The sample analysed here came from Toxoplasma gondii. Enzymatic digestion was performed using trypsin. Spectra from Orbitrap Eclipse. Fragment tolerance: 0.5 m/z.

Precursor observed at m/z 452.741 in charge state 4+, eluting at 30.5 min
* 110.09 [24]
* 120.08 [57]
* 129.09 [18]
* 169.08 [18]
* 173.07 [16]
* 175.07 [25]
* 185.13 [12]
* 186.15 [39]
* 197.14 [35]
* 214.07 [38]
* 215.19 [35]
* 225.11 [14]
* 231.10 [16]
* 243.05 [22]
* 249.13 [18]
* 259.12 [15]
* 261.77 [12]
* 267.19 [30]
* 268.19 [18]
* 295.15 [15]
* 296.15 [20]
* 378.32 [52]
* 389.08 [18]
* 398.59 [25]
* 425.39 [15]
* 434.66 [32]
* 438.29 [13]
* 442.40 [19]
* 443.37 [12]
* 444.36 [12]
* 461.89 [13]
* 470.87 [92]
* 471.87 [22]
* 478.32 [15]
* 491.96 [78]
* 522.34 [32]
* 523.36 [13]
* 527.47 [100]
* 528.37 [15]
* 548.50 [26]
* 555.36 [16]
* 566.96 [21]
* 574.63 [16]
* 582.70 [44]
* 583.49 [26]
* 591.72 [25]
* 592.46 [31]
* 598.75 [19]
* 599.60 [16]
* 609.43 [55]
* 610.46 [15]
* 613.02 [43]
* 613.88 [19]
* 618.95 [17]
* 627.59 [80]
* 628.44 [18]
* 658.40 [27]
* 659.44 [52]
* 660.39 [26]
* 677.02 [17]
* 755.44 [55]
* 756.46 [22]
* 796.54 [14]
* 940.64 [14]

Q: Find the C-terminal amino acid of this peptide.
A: Arginine (R)

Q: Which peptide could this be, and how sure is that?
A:
- ELVNVAELGSHGNANKR [firm]

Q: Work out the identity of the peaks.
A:
- 110.09: Imm-H
- 175.07: y1
- 225.11: b2-H2O
- 243.05: b2
- 434.66: b8^2+
- 438.29: b4-H2O
- 442.40: y8^2+
- 470.87: y9^2+
- 527.47: y10^2+
- 555.36: b5
- 591.72: y11^2+
- 627.59: y12^2+
- 659.44: y6
- 660.39: y6 iso1
- 677.02: y13^2+
- 755.44: b7
- 756.46: b7 iso1
- 796.54: y7
- 940.64: y9

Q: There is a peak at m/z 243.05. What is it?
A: The peak at m/z 243.05 is the ion b2, which here means the first 2 residues (EL), charge 1+.